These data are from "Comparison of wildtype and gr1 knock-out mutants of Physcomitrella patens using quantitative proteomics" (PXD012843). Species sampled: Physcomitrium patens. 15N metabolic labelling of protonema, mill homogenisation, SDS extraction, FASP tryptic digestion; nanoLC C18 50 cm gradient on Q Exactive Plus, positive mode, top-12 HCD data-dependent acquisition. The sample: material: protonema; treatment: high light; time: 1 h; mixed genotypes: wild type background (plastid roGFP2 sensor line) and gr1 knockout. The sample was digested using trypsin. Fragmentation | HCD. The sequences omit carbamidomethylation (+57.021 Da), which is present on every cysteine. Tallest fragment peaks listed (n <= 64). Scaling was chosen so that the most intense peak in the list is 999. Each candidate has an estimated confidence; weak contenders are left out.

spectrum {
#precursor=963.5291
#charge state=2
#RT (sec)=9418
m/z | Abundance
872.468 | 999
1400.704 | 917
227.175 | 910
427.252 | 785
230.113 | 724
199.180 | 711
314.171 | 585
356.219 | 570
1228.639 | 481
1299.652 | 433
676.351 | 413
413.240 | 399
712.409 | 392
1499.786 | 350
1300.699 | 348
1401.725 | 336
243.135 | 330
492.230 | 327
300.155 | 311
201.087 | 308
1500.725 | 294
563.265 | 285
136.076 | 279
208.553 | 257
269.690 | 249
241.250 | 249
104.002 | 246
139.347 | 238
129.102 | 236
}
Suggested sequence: ILEAVTAENLPVLATDEK
How sure: 0.99
Next best: none in contention
PTMs: none | Chemical formula: C85H144N20O30 | Monoisotopic mass: 1925.0357 Da | Mass error: +4.1 ppm | Bonds covered: 9 of 17 | Source protein: TPM domain-containing protein (LOC112284869, A0A2K1KAS2) | Species: Physcomitrium patens | Observed mass: 1925.044 Da | Residues the ladder does not order: T6-A7, E8-L10, P11-V12, T15-K18
Peak assignments: 129.102 y1-H2O, 199.180 a2, 201.087 int. EA, 227.175 b2, 243.135 int. LE, 300.155 int. EAV, 314.171 int. LEA, 356.219 b3, 413.240 int. LEAV, 427.252 b4, 492.230 y4, 563.265 y5, 676.351 y6, 872.468 y8, 1228.639 y11, 1400.704 y13, 1499.786 y14